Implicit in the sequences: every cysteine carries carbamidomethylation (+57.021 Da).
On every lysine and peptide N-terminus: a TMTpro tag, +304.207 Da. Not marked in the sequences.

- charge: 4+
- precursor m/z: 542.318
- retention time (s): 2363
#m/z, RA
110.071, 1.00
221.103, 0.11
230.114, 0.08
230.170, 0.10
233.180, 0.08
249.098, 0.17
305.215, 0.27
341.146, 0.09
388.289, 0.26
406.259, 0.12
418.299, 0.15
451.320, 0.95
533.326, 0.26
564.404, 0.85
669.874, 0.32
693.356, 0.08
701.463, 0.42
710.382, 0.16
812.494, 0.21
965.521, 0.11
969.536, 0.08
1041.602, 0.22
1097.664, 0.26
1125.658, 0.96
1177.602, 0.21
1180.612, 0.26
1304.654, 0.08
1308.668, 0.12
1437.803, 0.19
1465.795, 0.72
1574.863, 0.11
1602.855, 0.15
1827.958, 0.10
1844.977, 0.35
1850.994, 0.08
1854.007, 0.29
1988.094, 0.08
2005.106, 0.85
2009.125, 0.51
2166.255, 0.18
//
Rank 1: LDCKPDQHLK
Confidence in the match: near certain
Could also be: none close
Modifications: only the fixed ones | Formula: C77[13C]21H163N19[15N]6O26S | Theoretical neutral mass: 2165.2448 Da | Matched intensity: 61% | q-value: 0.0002 | Protein match: Zinc finger FYVE domain-containing protein 1 (Zfyve1, D4A3T4) | Position in protein: 172-181 | Taxon: Rattus norvegicus | Residues the ladder does not order: P5-Q7
Fragment matches: H immonium = 110.071; b4 = 1125.658; y1 = 451.320; y2 = 564.404; b7 = 1465.795; y3 = 701.463; cleaved tag = 305.215; b2 = 533.326; a4 = 1097.664; y6 = 1041.602; y4-NH3 = 812.494; a7 = 1437.803; precursor = 2166.255; b1 = 418.299; b8 = 1602.855; a8 = 1574.863; int(PDQ) = 341.146; b3 = 693.356

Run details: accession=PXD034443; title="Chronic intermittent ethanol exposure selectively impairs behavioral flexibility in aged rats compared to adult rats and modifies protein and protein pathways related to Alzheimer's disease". Sample origin: Rattus norvegicus. Sample conditions: material: hippocampus; time: aged (70 weeks old at start); tmt mix: ethanol gavage and water gavage rats; fraction: 8. Protease for the digest: trypsin. Run on Q Exactive HF.